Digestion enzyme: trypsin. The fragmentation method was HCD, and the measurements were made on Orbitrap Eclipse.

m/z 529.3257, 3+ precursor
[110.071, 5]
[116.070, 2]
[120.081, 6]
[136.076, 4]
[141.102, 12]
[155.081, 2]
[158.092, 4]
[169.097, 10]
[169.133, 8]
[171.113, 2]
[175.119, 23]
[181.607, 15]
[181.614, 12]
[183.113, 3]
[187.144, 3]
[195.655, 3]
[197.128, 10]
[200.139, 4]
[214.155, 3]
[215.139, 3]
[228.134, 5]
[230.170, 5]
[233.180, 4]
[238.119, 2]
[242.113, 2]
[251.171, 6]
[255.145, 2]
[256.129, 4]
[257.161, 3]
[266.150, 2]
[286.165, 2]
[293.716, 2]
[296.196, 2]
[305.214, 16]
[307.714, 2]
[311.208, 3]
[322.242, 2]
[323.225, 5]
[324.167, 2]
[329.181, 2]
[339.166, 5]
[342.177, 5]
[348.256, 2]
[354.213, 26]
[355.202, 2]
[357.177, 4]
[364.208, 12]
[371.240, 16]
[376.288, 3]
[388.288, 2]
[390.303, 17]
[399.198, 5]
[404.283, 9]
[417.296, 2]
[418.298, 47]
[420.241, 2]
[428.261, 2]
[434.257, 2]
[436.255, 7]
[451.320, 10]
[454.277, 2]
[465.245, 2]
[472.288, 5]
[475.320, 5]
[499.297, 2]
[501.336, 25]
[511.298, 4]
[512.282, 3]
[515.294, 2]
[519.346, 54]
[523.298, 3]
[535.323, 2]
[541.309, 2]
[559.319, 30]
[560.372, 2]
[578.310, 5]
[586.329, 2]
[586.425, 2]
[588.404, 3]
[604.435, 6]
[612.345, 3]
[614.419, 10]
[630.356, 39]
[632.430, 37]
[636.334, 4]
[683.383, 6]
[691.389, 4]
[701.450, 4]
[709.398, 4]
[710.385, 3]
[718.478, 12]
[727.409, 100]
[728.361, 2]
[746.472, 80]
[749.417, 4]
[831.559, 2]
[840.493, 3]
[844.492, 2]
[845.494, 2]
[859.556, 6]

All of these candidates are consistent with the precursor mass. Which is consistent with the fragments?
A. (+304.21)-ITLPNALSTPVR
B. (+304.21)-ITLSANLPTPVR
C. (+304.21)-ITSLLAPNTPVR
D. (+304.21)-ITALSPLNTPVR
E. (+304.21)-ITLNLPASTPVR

E ((+304.21)-ITLNLPASTPVR).

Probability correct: 99%
Fragment matches: 175.119 -> y(1) | 371.240 -> y(3) | 472.288 -> y(4) | 559.319 -> y(5) | 630.356 -> y(6) | 727.409 -> y(7) | 364.208 -> y(7)^2 | 840.493 -> y(8) | 418.298 -> b(1) | 519.346 -> b(2) | 632.430 -> b(3) | 746.472 -> b(4) | 859.556 -> b(5) | 158.092 -> y(1)-NH3 | 257.161 -> y(2)-NH3 | 354.213 -> y(3)-NH3 | 454.277 -> y(4)-H2O | 228.134 -> y(4)-NH3^2 | 541.309 -> y(5)-H2O | 612.345 -> y(6)-H2O | 709.398 -> y(7)-H2O | 710.385 -> y(7)-NH3 | 355.202 -> y(7)-H2O^2 | 501.336 -> b(2)-H2O | 614.419 -> b(3)-H2O | 390.303 -> a(1) | 604.435 -> a(3) | 718.478 -> a(4) | 831.559 -> a(5) | 141.102 -> internal PA-CO | 169.097 -> internal PA | 169.133 -> internal PV-CO | 187.144 -> internal TL-CO | 197.128 -> internal PV | 215.139 -> internal TL | 238.119 -> internal PAS-H2O | 256.129 -> internal PAS | 329.181 -> internal TLN | 357.177 -> internal PAST | 305.214 -> whole tag